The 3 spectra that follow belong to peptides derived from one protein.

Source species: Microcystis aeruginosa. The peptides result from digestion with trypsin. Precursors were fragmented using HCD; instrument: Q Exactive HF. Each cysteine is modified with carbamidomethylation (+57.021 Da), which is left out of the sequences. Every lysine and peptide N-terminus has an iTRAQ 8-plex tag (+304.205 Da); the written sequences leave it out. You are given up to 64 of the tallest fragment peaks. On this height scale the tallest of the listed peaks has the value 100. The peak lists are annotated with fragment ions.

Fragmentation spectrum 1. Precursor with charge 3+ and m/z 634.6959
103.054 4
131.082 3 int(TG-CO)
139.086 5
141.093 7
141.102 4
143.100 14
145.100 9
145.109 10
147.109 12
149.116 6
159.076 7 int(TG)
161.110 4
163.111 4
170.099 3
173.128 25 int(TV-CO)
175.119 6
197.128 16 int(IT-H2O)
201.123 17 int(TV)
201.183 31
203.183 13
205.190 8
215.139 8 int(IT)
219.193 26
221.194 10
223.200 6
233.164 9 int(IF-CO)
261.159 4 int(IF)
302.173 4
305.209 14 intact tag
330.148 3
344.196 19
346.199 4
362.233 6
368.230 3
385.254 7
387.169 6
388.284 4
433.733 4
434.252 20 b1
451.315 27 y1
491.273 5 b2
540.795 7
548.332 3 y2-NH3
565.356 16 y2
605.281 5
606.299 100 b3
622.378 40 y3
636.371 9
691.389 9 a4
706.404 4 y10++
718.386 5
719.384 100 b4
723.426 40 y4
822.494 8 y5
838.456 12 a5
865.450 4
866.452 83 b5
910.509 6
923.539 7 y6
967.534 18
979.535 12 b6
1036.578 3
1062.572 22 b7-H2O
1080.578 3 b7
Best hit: EGDIFITVTGNK
Conf.: 0.99

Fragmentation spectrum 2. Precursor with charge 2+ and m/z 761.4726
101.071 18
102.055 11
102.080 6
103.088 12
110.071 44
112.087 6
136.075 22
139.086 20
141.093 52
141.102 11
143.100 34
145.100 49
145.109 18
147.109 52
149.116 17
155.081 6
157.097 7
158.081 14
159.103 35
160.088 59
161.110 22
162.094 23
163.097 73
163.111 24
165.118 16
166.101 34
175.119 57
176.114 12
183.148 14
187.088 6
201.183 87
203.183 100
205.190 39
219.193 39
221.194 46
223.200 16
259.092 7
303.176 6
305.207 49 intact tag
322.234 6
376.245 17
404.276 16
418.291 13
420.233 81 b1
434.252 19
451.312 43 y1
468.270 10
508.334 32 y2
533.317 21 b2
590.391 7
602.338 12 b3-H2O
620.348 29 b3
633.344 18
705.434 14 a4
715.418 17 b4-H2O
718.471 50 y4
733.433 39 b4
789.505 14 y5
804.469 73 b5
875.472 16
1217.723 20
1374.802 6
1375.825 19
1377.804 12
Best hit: DISLAPIGK
Conf.: 0.99

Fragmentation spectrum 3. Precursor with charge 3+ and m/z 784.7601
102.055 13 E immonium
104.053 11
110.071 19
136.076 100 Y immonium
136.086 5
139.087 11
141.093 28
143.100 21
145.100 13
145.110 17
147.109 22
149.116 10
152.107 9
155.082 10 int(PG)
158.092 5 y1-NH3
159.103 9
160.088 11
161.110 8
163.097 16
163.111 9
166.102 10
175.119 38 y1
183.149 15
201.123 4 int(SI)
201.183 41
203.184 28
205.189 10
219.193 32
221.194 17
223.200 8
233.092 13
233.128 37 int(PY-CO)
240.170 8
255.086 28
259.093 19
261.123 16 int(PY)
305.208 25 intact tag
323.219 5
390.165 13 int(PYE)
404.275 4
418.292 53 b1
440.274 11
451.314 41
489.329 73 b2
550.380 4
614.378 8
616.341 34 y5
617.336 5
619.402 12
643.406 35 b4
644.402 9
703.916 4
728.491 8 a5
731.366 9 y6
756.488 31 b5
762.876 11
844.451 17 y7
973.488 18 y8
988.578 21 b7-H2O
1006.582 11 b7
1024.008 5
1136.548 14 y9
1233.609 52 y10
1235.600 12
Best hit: LAPGIYSIPYELDQEIAR
Conf.: 0.99

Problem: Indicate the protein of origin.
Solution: Adenosylhomocysteinase (ahcY, B0JWW0).

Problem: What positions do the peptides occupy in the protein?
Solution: DISLAPIGK (14-22), EGDIFITVTGNK (269-280), LAPGIYSIPYELDQEIAR (380-397).

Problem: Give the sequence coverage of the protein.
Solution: 39 of 425 residues, which is 9%.